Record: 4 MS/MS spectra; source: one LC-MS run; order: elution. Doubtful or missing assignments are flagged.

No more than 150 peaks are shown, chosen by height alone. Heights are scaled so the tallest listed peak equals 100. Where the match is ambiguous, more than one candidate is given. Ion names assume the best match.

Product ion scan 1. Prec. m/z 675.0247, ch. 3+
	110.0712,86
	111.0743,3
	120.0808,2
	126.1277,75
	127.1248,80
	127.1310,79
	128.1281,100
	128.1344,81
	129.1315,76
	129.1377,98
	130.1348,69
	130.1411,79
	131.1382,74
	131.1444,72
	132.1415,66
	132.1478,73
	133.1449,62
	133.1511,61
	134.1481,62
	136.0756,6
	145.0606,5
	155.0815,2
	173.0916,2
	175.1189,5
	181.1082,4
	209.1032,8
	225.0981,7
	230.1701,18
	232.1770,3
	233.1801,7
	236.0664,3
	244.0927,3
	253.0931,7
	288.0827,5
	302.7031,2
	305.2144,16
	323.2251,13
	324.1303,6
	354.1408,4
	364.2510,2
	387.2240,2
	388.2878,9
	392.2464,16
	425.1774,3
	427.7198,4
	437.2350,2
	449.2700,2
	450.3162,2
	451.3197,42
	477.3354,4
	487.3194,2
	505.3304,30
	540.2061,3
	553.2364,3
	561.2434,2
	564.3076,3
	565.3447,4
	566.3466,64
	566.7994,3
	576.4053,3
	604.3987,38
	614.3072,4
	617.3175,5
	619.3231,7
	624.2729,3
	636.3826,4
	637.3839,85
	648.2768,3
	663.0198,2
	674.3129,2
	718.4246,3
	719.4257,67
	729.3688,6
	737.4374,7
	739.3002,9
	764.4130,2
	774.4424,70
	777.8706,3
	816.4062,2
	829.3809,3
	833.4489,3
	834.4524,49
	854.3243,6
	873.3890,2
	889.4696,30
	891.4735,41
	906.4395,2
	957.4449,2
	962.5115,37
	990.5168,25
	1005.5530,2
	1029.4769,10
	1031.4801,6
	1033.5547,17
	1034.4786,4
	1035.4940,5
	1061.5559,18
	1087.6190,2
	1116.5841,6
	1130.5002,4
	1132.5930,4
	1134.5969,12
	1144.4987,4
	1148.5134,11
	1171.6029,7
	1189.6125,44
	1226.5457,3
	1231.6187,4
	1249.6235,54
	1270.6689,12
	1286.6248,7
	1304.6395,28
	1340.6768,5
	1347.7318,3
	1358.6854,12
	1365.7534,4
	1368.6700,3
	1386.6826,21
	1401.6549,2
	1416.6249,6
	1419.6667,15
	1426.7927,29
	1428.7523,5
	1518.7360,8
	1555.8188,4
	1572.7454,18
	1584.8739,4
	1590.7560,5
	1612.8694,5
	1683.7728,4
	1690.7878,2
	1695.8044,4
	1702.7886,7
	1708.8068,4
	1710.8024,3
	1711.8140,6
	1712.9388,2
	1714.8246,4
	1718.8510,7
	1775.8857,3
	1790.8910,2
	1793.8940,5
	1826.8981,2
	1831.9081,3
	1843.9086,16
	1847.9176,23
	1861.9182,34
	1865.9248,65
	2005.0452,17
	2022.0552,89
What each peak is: 451.3197 [y1+ +K[+304.2071]], 566.3466 [y2+ +D], 637.3839 [y3+ +A], 774.4424 [y4+ +H], 889.4696 [y5+ +D], 990.5168 [y6+ +T], 1061.5559 [y7+ +A], 1132.5930 [y8+ +A], 566.7994 [y8++], 1189.6125 [y9+ +G], 1304.6395 [y10+ +N[+0.9840]], 1419.6667 [y11+ +D], 1518.7360 [y12+ +V], 816.4062 [y13++ +L], 392.2464 [b1+ +[+304.2071]-S], 505.3304 [b2+ +L], 604.3987 [b3+ +V], 719.4257 [b4+ +D], 834.4524 [b5+ +N[+0.9840]], 891.4735 [b6+ +G], 962.5115 [b7+ +A], 1033.5547 [b8+ +A], 1134.5969 [b9+ +T], 1249.6235 [b10+ +D], 1386.6826 [b11+ +H], 729.3688 [b12++ +A], 1572.7454 [b13+ +D], 1171.6029 [y9-H2O+], 1286.6248 [y10-H2O+], 1401.6549 [y11-H2O+], 487.3194 [b2-H2O+], 1116.5841 [b9-H2O+], 1231.6187 [b10-H2O+], 1368.6700 [b11-H2O+], 777.8706 [b13-H2O++], 364.2510 [a1+], 477.3354 [a2+], 576.4053 [a3+], 1005.5530 [a8+], 1358.6854 [a11+], 155.0815 [internal-AT-H2O], 173.0916 [internal-AT], 181.1082 [internal-HA-CO], 209.1032 [internal-HA], 225.0981 [internal-DH-CO], 244.0927 [internal-N[+0.9840]GA], 253.0931 [internal-DH], 288.0827 [internal-DN[+0.9840]G], 324.1303 [internal-DHA], 354.1408 [internal-TDH], 425.1774 [internal-ATDH], 110.0712 [imm H], 305.2144 [whole tag], 126.1277 [reporter ion], 127.1248 [reporter ion], 127.1310 [reporter ion], 128.1281 [reporter ion], 128.1344 [reporter ion], 129.1315 [reporter ion], 129.1377 [reporter ion], 130.1348 [reporter ion], 130.1411 [reporter ion], 131.1382 [reporter ion], 131.1444 [reporter ion], 132.1415 [reporter ion], 132.1478 [reporter ion], 133.1449 [reporter ion], 133.1511 [reporter ion], 134.1481 [reporter ion], 111.0743 [imm H 13C]
Rank 1: [+304.2071]-SLVDN[+0.9840]GAATDHADK[+304.2071]
Confidence: 0.99
Calculated mass: 2022.0515 Da
Precursor error: +0.4 ppm
Intensity explained: 79%

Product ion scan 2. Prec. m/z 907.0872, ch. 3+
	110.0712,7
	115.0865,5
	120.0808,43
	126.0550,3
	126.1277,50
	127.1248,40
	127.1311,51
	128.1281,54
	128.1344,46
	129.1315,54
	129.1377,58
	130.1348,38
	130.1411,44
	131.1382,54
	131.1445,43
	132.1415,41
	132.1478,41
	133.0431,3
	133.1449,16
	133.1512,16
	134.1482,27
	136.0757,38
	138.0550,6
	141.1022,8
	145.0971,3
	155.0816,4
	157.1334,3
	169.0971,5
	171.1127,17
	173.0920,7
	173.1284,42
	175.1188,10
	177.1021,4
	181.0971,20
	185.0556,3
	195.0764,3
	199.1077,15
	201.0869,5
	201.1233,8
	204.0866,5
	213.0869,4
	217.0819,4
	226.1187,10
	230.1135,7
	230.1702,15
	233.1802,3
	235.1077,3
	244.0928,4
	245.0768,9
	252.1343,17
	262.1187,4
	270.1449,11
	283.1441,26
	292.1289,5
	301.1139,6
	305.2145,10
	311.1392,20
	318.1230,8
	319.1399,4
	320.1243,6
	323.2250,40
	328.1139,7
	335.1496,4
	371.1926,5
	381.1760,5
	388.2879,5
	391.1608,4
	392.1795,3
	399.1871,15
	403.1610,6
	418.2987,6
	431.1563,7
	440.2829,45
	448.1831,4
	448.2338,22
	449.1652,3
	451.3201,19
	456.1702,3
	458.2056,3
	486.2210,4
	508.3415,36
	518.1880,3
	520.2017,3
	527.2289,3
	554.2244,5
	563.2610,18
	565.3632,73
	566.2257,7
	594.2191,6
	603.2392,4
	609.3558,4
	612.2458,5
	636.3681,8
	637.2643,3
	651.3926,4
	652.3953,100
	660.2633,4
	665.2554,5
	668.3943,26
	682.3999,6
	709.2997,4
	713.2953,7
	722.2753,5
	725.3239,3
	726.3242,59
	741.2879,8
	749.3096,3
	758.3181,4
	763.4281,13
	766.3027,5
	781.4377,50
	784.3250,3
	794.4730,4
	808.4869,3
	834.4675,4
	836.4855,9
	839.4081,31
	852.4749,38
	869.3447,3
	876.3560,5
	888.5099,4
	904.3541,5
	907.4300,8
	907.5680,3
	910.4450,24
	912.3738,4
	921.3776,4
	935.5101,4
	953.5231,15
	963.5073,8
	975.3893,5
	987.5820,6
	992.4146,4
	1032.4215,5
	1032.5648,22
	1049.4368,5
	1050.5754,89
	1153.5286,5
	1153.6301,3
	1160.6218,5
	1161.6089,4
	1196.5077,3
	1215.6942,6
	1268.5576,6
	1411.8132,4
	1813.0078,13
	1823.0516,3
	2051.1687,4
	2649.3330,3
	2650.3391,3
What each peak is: 451.3201 [y1+ +K[+304.2071]], 508.3415 [y2+ +G], 565.3632 [y3+ +G], 652.3953 [y4+ +S], 781.4377 [y5+ +E], 852.4749 [y6+ +A], 953.5231 [y7+ +T], 1050.5754 [y8+ +P], 311.1392 [b2+ +FY], 458.2056 [b3+ +F], 758.3181 [b6+ +NGE], 921.3776 [b7+ +Y], 992.4146 [b8+ +A], 1049.4368 [b9+ +G], 1196.5077 [b10+ +F], 763.4281 [y5-H2O+], 834.4675 [y6-H2O+], 935.5101 [y7-H2O+], 1032.5648 [y8-H2O+], 1160.6218 [y9-H2O+], 1161.6089 [y9-NH3+], 612.2458 [b5-NH3+], 741.2879 [b6-NH3+], 904.3541 [b7-NH3+], 975.3893 [b8-NH3+], 283.1441 [a2+], 145.0971 [internal-TA-CO], 155.0816 [internal-TA-H2O], 171.1127 [internal-PT-CO], 173.0920 [internal-TA], 181.0971 [internal-PT-H2O], 199.1077 [internal-PT], 201.0869 [internal-AE], 217.0819 [internal-ES], 226.1187 [internal-QP], 230.1135 [internal-TQ], 235.1077 [internal-YA], 245.0768 [internal-DE], 252.1343 [internal-PTA-H2O], 262.1187 [internal-FN], 270.1449 [internal-PTA], 292.1289 [internal-YAG], 301.1139 [internal-NGE], 319.1399 [internal-FNG], 320.1243 [internal-GFD], 391.1608 [internal-AGFD], 399.1871 [internal-PTAE], 448.1831 [internal-FNGE], 449.1652 [internal-GFDE], 486.2210 [internal-PTAES], 120.0808 [imm F], 136.0757 [imm Y], 305.2145 [whole tag], 126.1277 [reporter ion], 127.1248 [reporter ion], 127.1311 [reporter ion], 128.1281 [reporter ion], 128.1344 [reporter ion], 129.1315 [reporter ion], 129.1377 [reporter ion], 130.1348 [reporter ion], 130.1411 [reporter ion], 131.1382 [reporter ion], 131.1445 [reporter ion], 132.1415 [reporter ion], 132.1478 [reporter ion], 133.1449 [reporter ion], 133.1512 [reporter ion], 134.1482 [reporter ion]
Rank 1: FYFNGEYAGFDETQPTAESGGK[+304.2071]
Confidence: 0.99
Calculated mass: 2718.2410 Da
Precursor error: -0.5 ppm
Intensity explained: 69%

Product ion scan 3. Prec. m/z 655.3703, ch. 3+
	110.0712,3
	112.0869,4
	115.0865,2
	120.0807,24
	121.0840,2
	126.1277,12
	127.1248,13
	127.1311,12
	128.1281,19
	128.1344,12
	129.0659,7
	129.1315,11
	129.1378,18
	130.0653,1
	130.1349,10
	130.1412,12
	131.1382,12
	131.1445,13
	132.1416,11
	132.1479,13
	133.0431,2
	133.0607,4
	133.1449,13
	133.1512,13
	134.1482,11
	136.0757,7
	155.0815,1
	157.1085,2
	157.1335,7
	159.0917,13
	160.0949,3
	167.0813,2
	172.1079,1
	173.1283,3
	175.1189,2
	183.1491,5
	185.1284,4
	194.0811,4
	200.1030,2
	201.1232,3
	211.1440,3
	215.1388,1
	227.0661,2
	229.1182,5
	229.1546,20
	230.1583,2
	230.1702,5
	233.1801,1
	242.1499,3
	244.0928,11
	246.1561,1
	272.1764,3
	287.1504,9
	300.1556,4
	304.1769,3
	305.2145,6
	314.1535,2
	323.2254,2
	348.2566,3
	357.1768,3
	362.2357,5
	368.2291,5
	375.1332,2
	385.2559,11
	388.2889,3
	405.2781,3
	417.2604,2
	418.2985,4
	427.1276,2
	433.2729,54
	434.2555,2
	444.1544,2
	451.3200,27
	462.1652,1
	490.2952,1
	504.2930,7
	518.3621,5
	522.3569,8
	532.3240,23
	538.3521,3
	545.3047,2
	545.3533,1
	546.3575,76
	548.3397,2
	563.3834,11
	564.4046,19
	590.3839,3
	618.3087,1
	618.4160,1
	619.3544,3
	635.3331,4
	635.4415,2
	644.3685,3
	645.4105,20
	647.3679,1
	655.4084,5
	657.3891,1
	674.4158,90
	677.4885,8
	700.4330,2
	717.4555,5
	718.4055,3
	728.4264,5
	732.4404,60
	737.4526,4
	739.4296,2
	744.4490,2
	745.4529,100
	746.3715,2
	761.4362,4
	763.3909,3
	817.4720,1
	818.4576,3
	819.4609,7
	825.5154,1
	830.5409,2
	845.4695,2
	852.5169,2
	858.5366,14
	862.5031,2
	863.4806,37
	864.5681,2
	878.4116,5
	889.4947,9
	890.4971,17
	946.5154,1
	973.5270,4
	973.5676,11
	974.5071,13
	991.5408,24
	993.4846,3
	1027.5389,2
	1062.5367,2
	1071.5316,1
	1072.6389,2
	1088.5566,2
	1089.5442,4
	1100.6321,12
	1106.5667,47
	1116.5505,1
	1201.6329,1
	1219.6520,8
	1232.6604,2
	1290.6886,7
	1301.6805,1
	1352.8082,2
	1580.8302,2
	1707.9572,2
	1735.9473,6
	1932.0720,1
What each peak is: 229.1546 [y2+ +PL], 385.2559 [y3+ +R], 532.3240 [y4+ +F], 645.4105 [y5+ +L], 732.4404 [y6+ +S], 863.4806 [y7+ +M], 991.5408 [y8+ +Q], 1106.5667 [y9+ +D], 1219.6520 [y10+ +I], 1290.6886 [y11+ +A], 362.2357 [b1+ +[+304.2071]-G], 433.2729 [b2+ +A], 546.3575 [b3+ +L], 674.4158 [b4+ +Q], 745.4529 [b5+ +A], 858.5366 [b6+ +I], 973.5676 [b7+ +D], 1232.6604 [b9+ +QM], 1735.9473 [b13+], 211.1440 [y2-H2O+], 368.2291 [y3-NH3+], 845.4695 [y7-H2O+], 973.5270 [y8-H2O+], 974.5071 [y8-NH3+], 1088.5566 [y9-H2O+], 1089.5442 [y9-NH3+], 1201.6329 [y10-H2O+], 657.3891 [b4-NH3+], 728.4264 [b5-NH3+], 1301.6805 [b10-H2O+], 405.2781 [a2+], 518.3621 [a3+], 717.4555 [a5+], 830.5409 [a6+], 1707.9572 [a13+], 157.1335 [internal-AL-CO], 172.1079 [internal-QA-CO], 173.1283 [internal-SL-CO], 185.1284 [internal-AL], 200.1030 [internal-QA], 201.1232 [internal-SL], 229.1182 [internal-ID], 242.1499 [internal-LQ], 244.0928 [internal-DQ], 300.1556 [internal-AID], 304.1769 [internal-FR], 357.1768 [internal-IDQ], 375.1332 [internal-DQM], 417.2604 [internal-LFR], 462.1652 [internal-DQMS], 504.2930 [internal-SLFR], 112.0869 [imm R-NH3], 120.0807 [imm F], 305.2145 [whole tag], 126.1277 [reporter ion], 127.1248 [reporter ion], 127.1311 [reporter ion], 128.1281 [reporter ion], 128.1344 [reporter ion], 129.1315 [reporter ion], 129.1378 [reporter ion], 130.1349 [reporter ion], 130.1412 [reporter ion], 131.1382 [reporter ion], 131.1445 [reporter ion], 132.1416 [reporter ion], 132.1479 [reporter ion], 133.1449 [reporter ion], 133.1512 [reporter ion], 134.1482 [reporter ion], 121.0840 [imm F 13C], 230.1583 [y2+ 13C]
Rank 1: [+304.2071]-GALQAIDQMSLFRPL
Confidence: 0.99
Calculated mass: 1963.0886 Da
Precursor error: +0.3 ppm
Intensity explained: 76%

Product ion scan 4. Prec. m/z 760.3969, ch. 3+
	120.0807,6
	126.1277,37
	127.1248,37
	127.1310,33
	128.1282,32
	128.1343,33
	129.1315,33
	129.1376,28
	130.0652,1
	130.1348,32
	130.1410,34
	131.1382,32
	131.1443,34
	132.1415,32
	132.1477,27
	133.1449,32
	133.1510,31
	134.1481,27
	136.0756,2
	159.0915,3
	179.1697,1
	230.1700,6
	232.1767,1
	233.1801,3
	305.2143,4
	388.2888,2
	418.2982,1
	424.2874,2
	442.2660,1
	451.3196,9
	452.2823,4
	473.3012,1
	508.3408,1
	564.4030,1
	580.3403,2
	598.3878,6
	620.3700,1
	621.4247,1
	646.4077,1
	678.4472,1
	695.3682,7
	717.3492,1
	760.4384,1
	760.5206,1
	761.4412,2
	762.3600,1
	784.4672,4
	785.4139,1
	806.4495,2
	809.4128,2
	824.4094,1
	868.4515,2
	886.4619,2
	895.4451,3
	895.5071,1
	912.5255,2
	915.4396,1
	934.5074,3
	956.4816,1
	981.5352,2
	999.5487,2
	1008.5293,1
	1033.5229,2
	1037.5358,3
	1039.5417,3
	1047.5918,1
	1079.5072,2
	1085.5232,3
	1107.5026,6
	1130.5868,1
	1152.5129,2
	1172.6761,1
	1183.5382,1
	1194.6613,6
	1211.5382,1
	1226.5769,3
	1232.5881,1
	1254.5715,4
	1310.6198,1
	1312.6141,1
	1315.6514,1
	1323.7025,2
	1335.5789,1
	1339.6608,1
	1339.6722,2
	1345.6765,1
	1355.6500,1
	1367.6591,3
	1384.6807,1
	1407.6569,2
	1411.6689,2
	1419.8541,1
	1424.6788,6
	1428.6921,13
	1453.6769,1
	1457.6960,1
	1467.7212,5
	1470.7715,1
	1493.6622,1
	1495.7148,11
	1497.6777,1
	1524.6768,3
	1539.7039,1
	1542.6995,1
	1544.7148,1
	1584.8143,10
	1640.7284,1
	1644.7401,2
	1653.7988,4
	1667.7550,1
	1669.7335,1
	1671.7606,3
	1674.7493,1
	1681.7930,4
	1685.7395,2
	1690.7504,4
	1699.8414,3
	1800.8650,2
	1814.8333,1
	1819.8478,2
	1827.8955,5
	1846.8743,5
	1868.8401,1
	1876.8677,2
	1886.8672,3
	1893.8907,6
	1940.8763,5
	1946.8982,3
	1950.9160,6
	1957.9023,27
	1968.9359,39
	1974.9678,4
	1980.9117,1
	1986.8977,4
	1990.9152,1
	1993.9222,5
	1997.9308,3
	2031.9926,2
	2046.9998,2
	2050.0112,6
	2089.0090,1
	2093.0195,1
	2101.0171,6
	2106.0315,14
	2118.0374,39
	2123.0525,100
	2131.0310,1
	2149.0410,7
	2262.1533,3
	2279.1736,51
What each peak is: no ion series assigned
Rank 1: no confident match

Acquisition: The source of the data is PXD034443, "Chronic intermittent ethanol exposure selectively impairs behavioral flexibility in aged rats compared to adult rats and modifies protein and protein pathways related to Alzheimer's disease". The sample analysed here came from Rattus norvegicus. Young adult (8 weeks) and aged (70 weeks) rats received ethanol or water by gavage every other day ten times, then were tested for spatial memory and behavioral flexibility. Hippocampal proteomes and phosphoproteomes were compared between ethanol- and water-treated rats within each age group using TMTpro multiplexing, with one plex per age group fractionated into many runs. Recorded for this sample: material: hippocampus; time: young adult (8 weeks old at start); tmt mix: ethanol gavage and water gavage rats; fraction: 15. The protein sample was treated with trypsin for digestion. Note that the instrument was Q Exactive HF.